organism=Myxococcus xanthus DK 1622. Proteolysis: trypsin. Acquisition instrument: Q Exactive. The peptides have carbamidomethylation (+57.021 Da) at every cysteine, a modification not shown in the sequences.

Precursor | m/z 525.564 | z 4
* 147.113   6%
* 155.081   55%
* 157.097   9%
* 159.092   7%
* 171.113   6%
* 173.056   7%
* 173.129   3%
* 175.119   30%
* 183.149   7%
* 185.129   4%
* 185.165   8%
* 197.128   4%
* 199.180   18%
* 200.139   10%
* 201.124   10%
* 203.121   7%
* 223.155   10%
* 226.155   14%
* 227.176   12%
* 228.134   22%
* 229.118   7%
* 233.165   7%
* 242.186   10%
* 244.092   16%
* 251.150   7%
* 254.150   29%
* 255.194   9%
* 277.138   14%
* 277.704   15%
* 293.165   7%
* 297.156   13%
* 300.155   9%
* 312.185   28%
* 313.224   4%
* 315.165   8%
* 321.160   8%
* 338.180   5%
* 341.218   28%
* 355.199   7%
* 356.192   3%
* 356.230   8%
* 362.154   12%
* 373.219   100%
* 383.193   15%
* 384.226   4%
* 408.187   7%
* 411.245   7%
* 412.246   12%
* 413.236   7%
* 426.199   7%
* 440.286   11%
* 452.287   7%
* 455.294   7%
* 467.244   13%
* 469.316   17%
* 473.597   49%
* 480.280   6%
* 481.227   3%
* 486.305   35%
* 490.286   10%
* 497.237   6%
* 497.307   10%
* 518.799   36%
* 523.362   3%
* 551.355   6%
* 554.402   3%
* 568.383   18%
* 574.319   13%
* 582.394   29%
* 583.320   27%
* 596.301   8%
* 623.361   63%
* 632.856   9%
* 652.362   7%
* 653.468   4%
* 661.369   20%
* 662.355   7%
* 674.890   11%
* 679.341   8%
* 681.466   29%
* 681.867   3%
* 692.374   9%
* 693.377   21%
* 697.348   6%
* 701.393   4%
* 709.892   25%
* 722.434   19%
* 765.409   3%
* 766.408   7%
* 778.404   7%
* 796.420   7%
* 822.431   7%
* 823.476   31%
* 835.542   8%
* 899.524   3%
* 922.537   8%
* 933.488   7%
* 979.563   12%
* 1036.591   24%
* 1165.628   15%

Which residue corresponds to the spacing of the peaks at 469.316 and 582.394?
Gap of 113.078 observed, consistent with residue mass 113.084 for leucine or isoleucine (L/I).

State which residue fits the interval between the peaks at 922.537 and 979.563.
gap=57.026; residue=glycine (G); residue mass=57.021

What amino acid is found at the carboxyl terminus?
Arginine (R)

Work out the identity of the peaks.
y1 (175.119), y3 (373.219), y4 (486.305), y5 (623.361), y5^2 (312.185), y6 (722.434), y7 (823.476), y7^2 (412.246), y8 (922.537), y9 (979.563), y9^2 (490.286), y10 (1036.591), y10^2 (518.799), y11 (1165.628), y11^2 (583.320), y12^2 (632.856), y13^2 (661.369), y14^2 (709.892), y14^3 (473.597), b2 (242.186), b3 (356.230), b4 (469.316), b5 (582.394), b6 (681.466), b8 (835.542), y3-NH3 (356.192), y11-H2O^2 (574.319), y13-H2O^2 (652.362), b4-NH3 (452.287), b4-H2O^2 (226.155), a5 (554.402), a6 (653.468), PG internal (155.081), GV internal (157.097), VT-CO internal (173.129), VP internal (197.128), LL-CO internal (199.180), NL-CO internal (200.139), VT internal (201.124), HI-CO internal (223.155), LL internal (227.176), NL internal (228.134), VE internal (229.118), EGG internal (244.092), HI internal (251.150), VPG internal (254.150), GGVT internal (315.165), TVH internal (338.180), NLL internal (341.218), PGVE internal (383.193), NLLV internal (440.286), PGVEGG internal (497.237)

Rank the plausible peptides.
LKNLLVPGVEGGVTVHIPTR
Probability: 99%

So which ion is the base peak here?
It is y3 at m/z 373.219: the last 3 residues (PTR), charge 1+.

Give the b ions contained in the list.
b2, b3, b4, b5, b6 and b8.